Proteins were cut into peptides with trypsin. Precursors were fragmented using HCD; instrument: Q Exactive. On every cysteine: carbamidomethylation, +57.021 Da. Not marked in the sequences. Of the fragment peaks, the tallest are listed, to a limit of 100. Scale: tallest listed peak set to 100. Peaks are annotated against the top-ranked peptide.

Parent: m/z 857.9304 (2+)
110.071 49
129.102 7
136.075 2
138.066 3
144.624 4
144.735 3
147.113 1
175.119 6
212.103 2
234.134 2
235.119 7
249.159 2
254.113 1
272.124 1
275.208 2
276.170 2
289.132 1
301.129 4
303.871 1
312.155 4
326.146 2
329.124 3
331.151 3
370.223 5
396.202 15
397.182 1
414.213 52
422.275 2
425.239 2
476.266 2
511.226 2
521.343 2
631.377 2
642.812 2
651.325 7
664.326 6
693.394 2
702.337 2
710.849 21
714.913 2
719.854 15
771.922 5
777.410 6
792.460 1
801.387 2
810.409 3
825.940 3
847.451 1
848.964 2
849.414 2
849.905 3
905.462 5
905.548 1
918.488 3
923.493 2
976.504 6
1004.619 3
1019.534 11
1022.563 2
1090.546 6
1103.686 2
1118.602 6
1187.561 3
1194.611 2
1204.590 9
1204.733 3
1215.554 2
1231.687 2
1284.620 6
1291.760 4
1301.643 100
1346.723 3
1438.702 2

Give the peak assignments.
y12: 1301.643
b3: 414.213
imm. H: 110.071
y13 2+: 719.854
b3-H2O: 396.202
y11: 1204.590
y12 2+: 651.325
HP internal: 235.119
y6: 664.326
y7: 777.410
y12-NH3: 1284.620
y10: 1090.546
y9: 976.504
y1: 175.119
y8: 905.462
YH internal: 301.129
y11-NH3: 1187.561
a2: 249.159
imm. Y: 136.075
y14 2+: 801.387
y13: 1438.702
precursor-NH3 2+: 849.414
PN internal: 212.103
y12-NH3 2+: 642.812
PNN internal: 326.146
y4: 476.266
y2-NH3: 289.132
b7-NH3 2+: 397.182

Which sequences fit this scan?
LYHPNNAQLGMAVMR (very high, 99%)
Likely interfering peptide: ATNHSTVVLVGDVFKK [z=2] - y1 147.113, y2 275.208, y3 422.275, b5 511.226, y4 521.343, y6 693.394, y7 792.460, b8 810.409, y8 905.548, b9 923.493, y9 1004.619, b10 1022.563, y10 1103.686, b12 1194.611, y11 1204.733, y12 1291.760